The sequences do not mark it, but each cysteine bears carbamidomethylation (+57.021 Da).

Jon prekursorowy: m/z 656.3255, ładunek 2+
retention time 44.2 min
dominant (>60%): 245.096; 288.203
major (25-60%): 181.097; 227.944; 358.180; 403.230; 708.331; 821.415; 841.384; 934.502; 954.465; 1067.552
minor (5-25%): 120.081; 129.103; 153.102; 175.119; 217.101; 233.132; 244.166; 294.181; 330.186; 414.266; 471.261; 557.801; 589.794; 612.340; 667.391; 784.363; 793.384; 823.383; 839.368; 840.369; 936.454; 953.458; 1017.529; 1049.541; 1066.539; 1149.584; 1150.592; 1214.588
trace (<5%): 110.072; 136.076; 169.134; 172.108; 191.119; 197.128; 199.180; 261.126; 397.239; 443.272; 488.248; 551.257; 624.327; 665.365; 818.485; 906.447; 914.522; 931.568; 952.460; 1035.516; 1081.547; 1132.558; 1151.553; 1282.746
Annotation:
y(1) +R 175.119
y(2) +L 288.203
y(3) +D 403.230
y(5) +YW(diox) 784.363
y(6) +G 841.384
y(7) +L 954.465
y(8) +I 1067.552
y(9) +M(ox) 1214.588
b(2) +PM(ox) 245.096
b(3) +I 358.180
b(4) +L 471.261
y(7)-H2O 936.454
y(8)-H2O 1049.541
y(9)-CH4SO 1150.592
b(2)-CH4SO 181.097
b(3)-CH4SO 294.181
a(2) 217.101
a(3) 330.186
a(4) 443.272
precursor-CH4SO++ 624.327
int. M(ox)I-CO 233.132
int. M(ox)I 261.126
imm(Y) 136.076
Putative peptide: PM(ox)ILGYW(diox)DLR
How sure: probable
Modifications: oxidation on M2 and dioxidation on W7
Calculated mass: 1310.6329 Da
Mass error: +2.7 ppm
Explained intensity: 58%
Backbone bonds with an ion: 8 of 9
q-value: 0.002
Protein's organism: Heterocephalus glaber
Measured neutral mass: 1310.636 Da
Residues whose order the peaks leave open: Y6-W7

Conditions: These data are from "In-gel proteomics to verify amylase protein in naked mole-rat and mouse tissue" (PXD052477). The study's record names Mus musculus and Heterocephalus glaber. Sample details: extract: in-gel tryptic digest. Digestion of the proteins employed trypsin. The spectra come from Orbitrap Exploris 480, and fragmentation was by HCD.